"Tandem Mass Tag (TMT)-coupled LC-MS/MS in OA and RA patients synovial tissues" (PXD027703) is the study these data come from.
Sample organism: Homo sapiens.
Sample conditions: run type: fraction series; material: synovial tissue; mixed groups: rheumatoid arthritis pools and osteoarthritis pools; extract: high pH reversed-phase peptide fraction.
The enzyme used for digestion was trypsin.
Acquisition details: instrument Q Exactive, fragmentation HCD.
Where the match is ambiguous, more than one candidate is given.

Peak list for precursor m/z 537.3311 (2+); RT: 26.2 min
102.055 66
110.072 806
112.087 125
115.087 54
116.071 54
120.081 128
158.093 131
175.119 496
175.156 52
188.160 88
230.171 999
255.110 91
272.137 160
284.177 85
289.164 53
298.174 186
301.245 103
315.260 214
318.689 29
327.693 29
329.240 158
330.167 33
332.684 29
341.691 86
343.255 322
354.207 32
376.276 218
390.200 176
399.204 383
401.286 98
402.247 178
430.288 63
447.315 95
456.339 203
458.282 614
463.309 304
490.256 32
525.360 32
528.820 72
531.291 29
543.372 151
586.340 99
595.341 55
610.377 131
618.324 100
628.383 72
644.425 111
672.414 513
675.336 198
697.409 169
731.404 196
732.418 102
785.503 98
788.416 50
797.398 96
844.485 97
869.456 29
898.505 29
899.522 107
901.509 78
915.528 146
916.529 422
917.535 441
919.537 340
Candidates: {"[TMT6plex]-IISEINR": "confident, 99%"}
Calculated mass: 1072.6443 Da
Precursor mass error: +3.1 ppm
Intensity explained: 38%
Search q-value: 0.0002
Protein match: EMILIN-1 (EMILIN1, Q9Y6C2)
Organism: Homo sapiens
Neutral mass: 1072.648 Da
Matched peaks: 175.119 y1 | 289.164 y2 | 402.247 y3 | 531.291 y4 | 618.324 y5 | 731.404 y6 | 343.255 b1 | 456.339 b2 | 543.372 b3 | 672.414 b4 | 785.503 b5 | 158.093 y1-NH3 | 272.137 y2-NH3 | 525.360 b3-H2O | 315.260 a1 | 528.820 prec-NH3^2 | 330.167 internal ISE | 102.055 E immonium | 112.087 R-NH3 immonium | 230.171 whole tag
Apparently also in the isolation window: [TMT6plex]-VC[Carbamidomethyl]ADLIR, 2+, precursor 538.31. Ions: 401.286 y3 | 675.336 b4 | 788.416 b5 | 901.509 b6